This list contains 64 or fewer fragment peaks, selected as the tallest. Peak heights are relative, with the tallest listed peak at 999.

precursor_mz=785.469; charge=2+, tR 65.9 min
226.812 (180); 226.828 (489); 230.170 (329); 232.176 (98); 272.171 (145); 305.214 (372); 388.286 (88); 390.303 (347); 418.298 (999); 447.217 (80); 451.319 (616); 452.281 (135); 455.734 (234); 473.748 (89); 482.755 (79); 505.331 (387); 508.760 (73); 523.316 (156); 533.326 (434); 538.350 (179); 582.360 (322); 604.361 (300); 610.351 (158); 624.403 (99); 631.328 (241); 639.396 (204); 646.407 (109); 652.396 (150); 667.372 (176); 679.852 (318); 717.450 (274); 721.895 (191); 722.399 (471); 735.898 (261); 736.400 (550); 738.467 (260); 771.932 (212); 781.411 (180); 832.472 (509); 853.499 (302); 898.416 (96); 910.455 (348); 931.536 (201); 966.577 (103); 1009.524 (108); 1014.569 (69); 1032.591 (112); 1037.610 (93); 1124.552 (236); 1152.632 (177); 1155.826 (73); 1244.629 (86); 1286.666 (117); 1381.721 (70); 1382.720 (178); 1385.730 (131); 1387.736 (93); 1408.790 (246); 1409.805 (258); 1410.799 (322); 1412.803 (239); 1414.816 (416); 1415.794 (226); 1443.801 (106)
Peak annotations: 451.319: y1 | 538.350: y2 | 639.396: y3 | 738.467: y4 | 853.499: y5 | 966.577: y6 | 1037.610: y7 | 1152.632: y8 | 418.298: b1 | 533.326: b2 | 604.361: b3 | 717.450: b4 | 832.472: b5 | 931.536: b6 | 1032.591: b7 | 1014.569: b7-H2O | 390.303: a1 | 505.331: a2 | 305.214: whole tag
Ranked matches:
#1 [TMTpro]-IDAIDVTSK[TMTpro] (near certain, 99%)
Formula: C57[13C]14H122N12[15N]4O22
Calculated mass: 1568.9271 Da
Matched intensity: 40%
Order not fixed by the main ion series: none

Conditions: Protease: trypsin. Acquisition was done on Orbitrap Fusion Lumos.